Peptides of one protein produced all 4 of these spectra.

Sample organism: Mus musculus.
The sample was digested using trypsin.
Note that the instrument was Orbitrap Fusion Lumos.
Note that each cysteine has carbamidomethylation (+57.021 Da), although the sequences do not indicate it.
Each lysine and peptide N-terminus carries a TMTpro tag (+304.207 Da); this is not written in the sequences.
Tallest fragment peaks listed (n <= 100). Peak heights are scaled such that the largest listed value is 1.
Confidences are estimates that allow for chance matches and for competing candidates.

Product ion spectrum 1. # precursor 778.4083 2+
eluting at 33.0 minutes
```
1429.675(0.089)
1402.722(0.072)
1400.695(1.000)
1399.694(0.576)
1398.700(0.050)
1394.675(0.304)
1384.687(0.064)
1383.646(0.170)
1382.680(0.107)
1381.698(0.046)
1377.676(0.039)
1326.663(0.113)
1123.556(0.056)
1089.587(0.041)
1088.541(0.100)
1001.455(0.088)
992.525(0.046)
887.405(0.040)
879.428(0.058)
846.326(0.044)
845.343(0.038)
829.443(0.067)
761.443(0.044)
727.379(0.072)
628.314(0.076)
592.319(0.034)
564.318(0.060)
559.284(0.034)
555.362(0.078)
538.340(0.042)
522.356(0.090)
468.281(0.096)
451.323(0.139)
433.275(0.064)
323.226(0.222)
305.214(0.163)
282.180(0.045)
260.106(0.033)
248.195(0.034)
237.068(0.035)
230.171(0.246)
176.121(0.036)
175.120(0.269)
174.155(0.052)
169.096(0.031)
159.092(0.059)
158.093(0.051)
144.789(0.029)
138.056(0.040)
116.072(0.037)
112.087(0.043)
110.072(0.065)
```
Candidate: YCVCNPALVR (prob. 99%)
Marked peaks:
112.09: immonium R-NH3
158.09: y1-NH3
175.12: y1
176.12: y1 isotope
305.21: tag ion
468.28: b1
538.34: y5-NH3
555.36: y5
628.31: b2
727.38: b3
829.44: y7
887.41: b4
1001.46: b5
1088.54: y9
1381.70: b9

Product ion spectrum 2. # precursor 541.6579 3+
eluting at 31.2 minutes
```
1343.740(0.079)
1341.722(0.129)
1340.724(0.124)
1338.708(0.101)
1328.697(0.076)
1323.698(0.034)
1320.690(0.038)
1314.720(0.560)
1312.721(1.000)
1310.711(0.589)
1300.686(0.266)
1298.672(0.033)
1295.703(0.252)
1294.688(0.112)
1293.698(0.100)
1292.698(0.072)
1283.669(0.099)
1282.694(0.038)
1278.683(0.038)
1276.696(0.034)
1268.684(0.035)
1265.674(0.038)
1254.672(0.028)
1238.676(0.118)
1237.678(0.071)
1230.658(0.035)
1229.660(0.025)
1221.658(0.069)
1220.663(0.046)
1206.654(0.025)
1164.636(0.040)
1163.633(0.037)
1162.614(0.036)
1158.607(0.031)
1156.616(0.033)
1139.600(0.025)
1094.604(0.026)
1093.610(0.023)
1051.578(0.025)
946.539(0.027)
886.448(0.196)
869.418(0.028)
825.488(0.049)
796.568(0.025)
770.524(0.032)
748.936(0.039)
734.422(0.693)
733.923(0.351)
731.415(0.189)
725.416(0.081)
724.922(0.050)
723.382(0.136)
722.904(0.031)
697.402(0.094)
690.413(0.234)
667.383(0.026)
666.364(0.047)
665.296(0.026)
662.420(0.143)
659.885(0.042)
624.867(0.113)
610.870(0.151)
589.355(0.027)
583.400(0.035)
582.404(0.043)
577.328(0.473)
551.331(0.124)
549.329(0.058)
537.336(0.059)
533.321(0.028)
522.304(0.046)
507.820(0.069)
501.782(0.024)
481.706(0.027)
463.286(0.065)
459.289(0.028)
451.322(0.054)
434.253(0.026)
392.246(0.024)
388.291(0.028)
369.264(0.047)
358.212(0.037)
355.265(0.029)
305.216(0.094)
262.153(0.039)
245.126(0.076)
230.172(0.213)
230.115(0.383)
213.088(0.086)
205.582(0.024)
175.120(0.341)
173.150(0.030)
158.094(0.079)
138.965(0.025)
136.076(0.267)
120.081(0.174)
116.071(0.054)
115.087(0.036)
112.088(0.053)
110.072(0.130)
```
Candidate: KYGGSFLSR (prob. 99%)
Marked peaks:
112.09: immonium R-NH3
120.08: immonium F
136.08: immonium Y
158.09: y1-NH3
175.12: y1
245.13: y2-NH3
262.15: y2
305.22: tag ion
358.21: y3-NH3
369.26: b1++
507.82: b4++
522.30: y4
551.33: b5++
624.87: b6++
666.36: y6
723.38: y7
724.92: b8++
869.42: y8-NH3
886.45: y8

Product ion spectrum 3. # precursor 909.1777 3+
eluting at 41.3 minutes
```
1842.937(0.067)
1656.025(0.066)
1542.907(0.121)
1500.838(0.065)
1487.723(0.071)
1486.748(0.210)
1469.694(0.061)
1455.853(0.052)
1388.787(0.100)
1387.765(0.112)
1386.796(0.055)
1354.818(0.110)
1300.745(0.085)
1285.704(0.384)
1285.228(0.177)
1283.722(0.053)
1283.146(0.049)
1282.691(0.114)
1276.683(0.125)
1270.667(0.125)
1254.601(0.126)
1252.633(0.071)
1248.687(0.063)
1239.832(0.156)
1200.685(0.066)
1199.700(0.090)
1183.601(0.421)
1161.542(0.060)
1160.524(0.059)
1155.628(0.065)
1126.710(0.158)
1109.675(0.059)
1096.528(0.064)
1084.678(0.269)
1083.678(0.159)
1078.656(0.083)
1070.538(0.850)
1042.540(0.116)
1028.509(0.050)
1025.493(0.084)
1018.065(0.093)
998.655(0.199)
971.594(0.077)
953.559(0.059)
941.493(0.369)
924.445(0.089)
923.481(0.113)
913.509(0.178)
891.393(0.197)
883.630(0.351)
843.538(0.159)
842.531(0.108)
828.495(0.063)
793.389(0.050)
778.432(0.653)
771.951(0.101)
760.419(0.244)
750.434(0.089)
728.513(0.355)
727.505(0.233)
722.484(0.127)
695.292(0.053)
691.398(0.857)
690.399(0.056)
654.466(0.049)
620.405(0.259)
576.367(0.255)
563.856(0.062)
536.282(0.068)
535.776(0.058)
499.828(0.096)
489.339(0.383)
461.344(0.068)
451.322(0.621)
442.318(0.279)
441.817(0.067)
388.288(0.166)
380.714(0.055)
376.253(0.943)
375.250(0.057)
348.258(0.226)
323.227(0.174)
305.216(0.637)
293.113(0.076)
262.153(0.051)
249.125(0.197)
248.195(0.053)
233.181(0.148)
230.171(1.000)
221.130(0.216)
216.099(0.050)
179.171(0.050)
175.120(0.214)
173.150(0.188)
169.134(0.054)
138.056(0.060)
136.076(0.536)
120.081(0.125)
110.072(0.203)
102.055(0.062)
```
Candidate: ALSDSYELSTDLQDKK (prob. 99%)
Marked peaks:
102.06: immonium E
136.08: immonium Y
293.11: int YE
305.22: tag ion
348.26: a1
376.25: b1
442.32: y2++
451.32: y1
461.34: a2
489.34: b2
499.83: y3++
563.86: y4++
576.37: b3
620.41: y5++
691.40: b4
750.43: a5
760.42: b5-H2O
771.95: y8++
778.43: b5
828.50: y9++
883.63: y2
923.48: b6-H2O
941.49: b6
998.66: y3
1018.07: y12++
1042.54: a7
1070.54: b7
1109.68: y4-NH3
1126.71: y4
1155.63: a8
1183.60: b8
1252.63: b9-H2O
1270.67: b9
1354.82: y6
1455.85: y7
1486.75: b11
1542.91: y8

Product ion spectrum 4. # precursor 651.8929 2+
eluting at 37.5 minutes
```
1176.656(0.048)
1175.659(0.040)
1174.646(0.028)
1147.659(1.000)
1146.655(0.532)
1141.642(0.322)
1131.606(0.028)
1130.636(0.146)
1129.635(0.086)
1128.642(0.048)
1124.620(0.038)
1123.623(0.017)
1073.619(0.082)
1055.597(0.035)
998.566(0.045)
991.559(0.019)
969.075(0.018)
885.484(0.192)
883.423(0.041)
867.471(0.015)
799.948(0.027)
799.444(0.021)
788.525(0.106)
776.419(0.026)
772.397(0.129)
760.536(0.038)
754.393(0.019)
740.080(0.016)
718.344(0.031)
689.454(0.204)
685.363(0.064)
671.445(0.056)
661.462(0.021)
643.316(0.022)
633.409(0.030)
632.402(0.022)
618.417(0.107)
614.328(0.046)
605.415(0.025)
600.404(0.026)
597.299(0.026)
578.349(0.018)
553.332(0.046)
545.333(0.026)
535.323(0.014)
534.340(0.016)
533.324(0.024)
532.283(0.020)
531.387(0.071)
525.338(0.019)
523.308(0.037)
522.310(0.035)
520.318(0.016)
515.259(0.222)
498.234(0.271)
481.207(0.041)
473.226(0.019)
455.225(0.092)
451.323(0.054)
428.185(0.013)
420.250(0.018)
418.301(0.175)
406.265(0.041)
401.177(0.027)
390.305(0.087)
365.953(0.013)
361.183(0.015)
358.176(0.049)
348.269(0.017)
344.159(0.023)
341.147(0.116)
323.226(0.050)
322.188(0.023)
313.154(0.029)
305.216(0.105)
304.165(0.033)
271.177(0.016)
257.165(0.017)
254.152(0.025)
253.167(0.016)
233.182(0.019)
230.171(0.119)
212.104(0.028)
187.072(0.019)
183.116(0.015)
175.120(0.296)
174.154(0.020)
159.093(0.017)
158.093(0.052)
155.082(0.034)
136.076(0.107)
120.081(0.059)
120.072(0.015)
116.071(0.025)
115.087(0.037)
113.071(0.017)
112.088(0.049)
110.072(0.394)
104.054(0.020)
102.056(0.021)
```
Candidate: LLSAVPGGER (prob. 99%)
Marked peaks:
102.06: immonium E
112.09: immonium R-NH3
158.09: y1-NH3
175.12: y1
212.10: int PGG
254.15: int VPG
304.17: y2
305.22: tag ion
341.15: int PGGE
344.16: y3-NH3
361.18: y3
390.31: a1
401.18: y4-NH3
418.30: b1
498.23: y5-NH3
515.26: y5
531.39: b2
597.30: y6-NH3
600.40: b3-H2O
614.33: y6
618.42: b3
661.46: a4
671.45: b4-H2O
685.36: y7
689.45: b4
754.39: y8-H2O
772.40: y8
788.53: b5
867.47: y9-H2O
885.48: y9

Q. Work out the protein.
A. IQ motif and SEC7 domain-containing protein 2 (Iqsec2, Q5DU25).

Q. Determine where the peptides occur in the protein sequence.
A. ALSDSYELSTDLQDKK (308-323), KYGGSFLSR (330-338), YCVCNPALVR (854-863), LLSAVPGGER (1036-1045).

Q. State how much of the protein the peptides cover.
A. In residues: 45 of 1478, or 3%.